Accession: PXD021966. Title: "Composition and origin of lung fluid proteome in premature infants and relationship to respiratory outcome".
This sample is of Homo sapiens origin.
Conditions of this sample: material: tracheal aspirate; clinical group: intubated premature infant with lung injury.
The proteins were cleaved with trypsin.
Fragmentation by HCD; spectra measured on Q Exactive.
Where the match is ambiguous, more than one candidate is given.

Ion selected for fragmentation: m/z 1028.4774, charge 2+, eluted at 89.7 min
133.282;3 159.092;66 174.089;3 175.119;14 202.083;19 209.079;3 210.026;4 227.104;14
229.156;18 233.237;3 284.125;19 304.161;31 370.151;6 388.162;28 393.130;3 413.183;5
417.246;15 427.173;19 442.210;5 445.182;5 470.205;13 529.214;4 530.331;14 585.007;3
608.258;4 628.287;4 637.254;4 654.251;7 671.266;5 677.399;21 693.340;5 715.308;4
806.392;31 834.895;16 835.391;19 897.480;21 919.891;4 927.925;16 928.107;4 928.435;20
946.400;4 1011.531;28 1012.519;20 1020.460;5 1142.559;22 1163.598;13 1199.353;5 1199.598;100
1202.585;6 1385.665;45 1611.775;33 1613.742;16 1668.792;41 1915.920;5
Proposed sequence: NSWGPQ[Deamidated]WGMNGYFLIER (0.98)
Calculated monoisotopic mass: 2054.9309 Da; Precursor mass error: +4.6 ppm; Intensity explained: 80%; Bond coverage: 13 of 16; Source protein: Pro-cathepsin H (CTSH, P09668); Position in protein: 301-317; Protein's organism: Homo sapiens; Precursor neutral mass: 2054.940 Da; Order not shown by the fragments: N1-S2, P5-Q6, G11-Y12
Fragment ions: 159.092 = Imm-W | 174.089 = a2+ | 175.119 = y1+ | 202.083 = b2+ | 227.104 = int PQ[Deamidated] | 284.125 = int GPQ[Deamidated] | 304.161 = y2+ | 370.151 = b3-H2O+ | 388.162 = b3+ | 413.183 = int PQ[Deamidated]W | 417.246 = y3+ | 427.173 = b4-H2O+ | 445.182 = b4+ | 470.205 = int WGPQ[Deamidated] | 530.331 = y4+ | 654.251 = b6-NH3+ | 671.266 = b6+ | 677.399 = y5+ | 693.340 = y11++ | 806.392 = y13++ | 834.895 = y14++ | 835.391 = y14++ 13C | 897.480 = y7+ | 927.925 = y15++ | 1011.531 = y8+ | 1142.559 = y9+ | 1199.598 = y10+ | 1385.665 = y11+ | 1611.775 = y13+ | 1668.792 = y14+